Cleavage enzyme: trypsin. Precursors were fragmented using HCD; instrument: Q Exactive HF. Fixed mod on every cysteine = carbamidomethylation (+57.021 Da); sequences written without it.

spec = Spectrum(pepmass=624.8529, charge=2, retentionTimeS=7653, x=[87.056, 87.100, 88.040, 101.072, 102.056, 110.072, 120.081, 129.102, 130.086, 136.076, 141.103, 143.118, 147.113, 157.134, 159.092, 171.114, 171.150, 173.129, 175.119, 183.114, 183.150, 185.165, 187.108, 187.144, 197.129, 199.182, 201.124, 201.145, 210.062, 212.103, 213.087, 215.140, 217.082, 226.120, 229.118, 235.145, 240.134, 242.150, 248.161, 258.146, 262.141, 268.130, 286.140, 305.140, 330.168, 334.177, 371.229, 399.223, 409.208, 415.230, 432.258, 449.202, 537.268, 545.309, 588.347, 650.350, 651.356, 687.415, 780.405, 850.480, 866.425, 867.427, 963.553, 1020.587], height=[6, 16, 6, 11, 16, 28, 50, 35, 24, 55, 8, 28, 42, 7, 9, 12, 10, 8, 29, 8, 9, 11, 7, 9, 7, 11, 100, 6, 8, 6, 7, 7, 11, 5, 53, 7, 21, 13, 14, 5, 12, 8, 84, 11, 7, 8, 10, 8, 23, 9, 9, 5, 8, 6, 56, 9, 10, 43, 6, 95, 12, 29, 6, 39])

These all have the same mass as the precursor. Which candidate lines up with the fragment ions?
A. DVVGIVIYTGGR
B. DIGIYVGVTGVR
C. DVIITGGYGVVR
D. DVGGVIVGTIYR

The answer is B.

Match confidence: 0.99
Fragment annotation: 88.04 a1, 136.08 imm Y, 143.12 int. IG-CO, 171.11 int. IG, 175.12 y1, 201.12 a2, 229.12 b2, 258.15 a3, 268.13 b3-H2O, 286.14 b3, 334.18 int. GIY, 371.23 a4, 399.22 b4, 415.23 y4-NH3, 432.26 y4, 588.35 y6, 687.42 y7, 850.48 y8, 1020.59 y10